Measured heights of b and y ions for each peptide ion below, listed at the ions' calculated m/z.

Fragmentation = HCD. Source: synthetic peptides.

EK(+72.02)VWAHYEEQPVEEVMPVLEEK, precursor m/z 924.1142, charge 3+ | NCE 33
147.113   11 y1
276.155   14 y2
330.166   26 b2
357.705   4 y6 2+
405.198   16 y3
429.234   17 b3
518.282   30 y4
558.261   3 b8 2+
615.314   3 b4
617.350   4 y5
622.783   6 b9 2+
686.351   5 b5
686.812   6 b10 2+
714.403   100 y6
823.410   15 b6
845.444   37 y7
944.512   19 y8
986.473   15 b7
1073.555   19 y9
1115.516   17 b8
1202.597   40 y10
1244.558   27 b9
1301.666   9 y11
1372.617   38 b10
1398.719   15 y12

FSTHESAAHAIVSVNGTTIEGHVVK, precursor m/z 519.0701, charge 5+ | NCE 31
147.113   37 y1
173.128   13 y3 2+
223.462   1 y6 3+
235.108   19 b2
241.658   9 y4 2+
246.181   12 y2
261.157   10 y7 3+
270.169   6 y5 2+
294.840   3 y8 3+
334.690   4 y6 2+
336.155   3 b3
345.250   8 y3
347.158   9 b10 3+
380.667   3 b7 2+
384.853   6 b11 3+
385.544   1 y11 3+
391.232   14 y7 2+
441.756   11 y8 2+
473.214   4 b4
482.309   13 y4
484.715   39 b9 2+
492.280   7 y9 2+
520.233   100 b10 2+
520.790   3 y10 2+
539.330   45 y5
576.775   64 b11 2+
577.812   2 y11 2+
602.257   3 b5
611.339   2 y18 3+
626.309   19 b12 2+
668.373   57 y6
669.826   26 b13 2+
670.862   3 y13 2+
719.360   11 b14 2+
776.381   3 b15 2+
781.457   28 y7
804.892   1 b16 2+
831.363   4 b8
882.504   19 y8
983.552   3 y9
1040.573   1 y10
1152.543   1 b11
1251.612   3 b12
1338.644   2 b13

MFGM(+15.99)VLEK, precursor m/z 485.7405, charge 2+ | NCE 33
147.113   79 y1
276.155   29 y2
389.239   35 y3
488.308   19 y4
635.343   14 y5
692.365   100 y6
839.433   83 y7

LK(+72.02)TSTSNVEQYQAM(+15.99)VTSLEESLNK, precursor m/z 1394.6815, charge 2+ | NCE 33
147.113   27 y1
261.156   38 y2
314.207   100 b2
374.240   27 y3
415.255   59 b3
461.272   64 y4
590.314   29 y5
719.357   72 y6
832.441   52 y7
903.478   22 b8
919.473   65 y8
1020.521   95 y9
1119.589   43 y10
1266.625   19 y11
1323.643   17 b11
1337.662   41 y12
1465.720   29 y13
1522.738   14 b13
1628.784   29 y14
1885.885   30 y16

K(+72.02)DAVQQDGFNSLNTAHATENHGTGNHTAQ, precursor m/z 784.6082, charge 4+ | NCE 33
147.076   14 y1
218.114   9 y2
316.150   35 b2
319.161   3 y3
387.187   100 b3
456.220   5 y4
457.714   3 b8 2+
461.710   2 y9 2+
486.256   26 b4
600.283   2 b16 3+
614.314   8 b5
625.289   3 y18 3+
627.284   5 y6
631.786   3 b11 2+
669.295   5 y13 2+
692.314   3 y20 3+
728.332   3 y7
737.825   10 y14 2+
742.373   3 b6
773.343   6 y15 2+
784.360   7 b21 3+
798.687   2 y23 3+
823.867   8 y16 2+
857.400   4 b7
880.888   20 y17 2+
914.421   5 b8
922.413   6 y9
937.430   6 y18 2+
980.946   15 y19 2+
1036.455   2 y10
1037.968   15 y20 2+
1140.013   11 y22 2+
1165.498   3 y11
1197.526   9 y23 2+
1261.556   4 y24 2+
1262.565   3 b11
1266.546   9 y12
1337.583   6 y13
1474.642   5 y14